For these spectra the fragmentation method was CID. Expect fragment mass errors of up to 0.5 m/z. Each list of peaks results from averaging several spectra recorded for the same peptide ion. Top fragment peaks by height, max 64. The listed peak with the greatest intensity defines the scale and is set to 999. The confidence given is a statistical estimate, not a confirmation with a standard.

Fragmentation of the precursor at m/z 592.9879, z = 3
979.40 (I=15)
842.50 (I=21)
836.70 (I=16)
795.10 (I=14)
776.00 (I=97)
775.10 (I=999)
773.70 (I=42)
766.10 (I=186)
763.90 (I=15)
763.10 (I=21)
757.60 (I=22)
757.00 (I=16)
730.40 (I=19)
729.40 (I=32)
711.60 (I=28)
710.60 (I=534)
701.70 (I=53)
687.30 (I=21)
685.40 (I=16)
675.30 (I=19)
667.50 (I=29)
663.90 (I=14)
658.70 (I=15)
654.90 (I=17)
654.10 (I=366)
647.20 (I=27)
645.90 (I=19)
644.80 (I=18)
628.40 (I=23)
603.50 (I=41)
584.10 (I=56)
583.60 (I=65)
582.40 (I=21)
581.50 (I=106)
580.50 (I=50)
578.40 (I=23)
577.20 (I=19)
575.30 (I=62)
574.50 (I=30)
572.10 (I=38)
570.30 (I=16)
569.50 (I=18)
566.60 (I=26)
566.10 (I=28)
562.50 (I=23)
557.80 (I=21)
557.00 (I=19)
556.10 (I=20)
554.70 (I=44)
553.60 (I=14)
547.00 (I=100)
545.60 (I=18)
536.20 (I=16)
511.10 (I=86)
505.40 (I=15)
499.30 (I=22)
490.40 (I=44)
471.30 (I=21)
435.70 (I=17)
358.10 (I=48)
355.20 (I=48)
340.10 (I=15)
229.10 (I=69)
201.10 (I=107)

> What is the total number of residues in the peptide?
It contains 16 residues.

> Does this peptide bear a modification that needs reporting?
No.

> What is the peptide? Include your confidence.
{"DLELTILHITEGHASK": "very high"}

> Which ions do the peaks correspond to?
y5: 499.30
y6: 628.40
y7: 729.40
y8: 842.50
y9^2: 490.40
y10^2: 547.00
y11^2: 603.50
y12^2: 654.10
y13^2: 710.60
y14^2: 775.10
b2: 229.10
b3: 358.10
b4: 471.30
b10^2: 575.30
y14-H2O^2: 766.10
y14-H2O^3: 511.10
a2: 201.10
y7+i: 730.40

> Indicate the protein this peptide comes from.
RNA polymerase II degradation factor 1 (def1, O43024), residues 107 to 122.

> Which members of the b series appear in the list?
b2, b3, b4 and b10.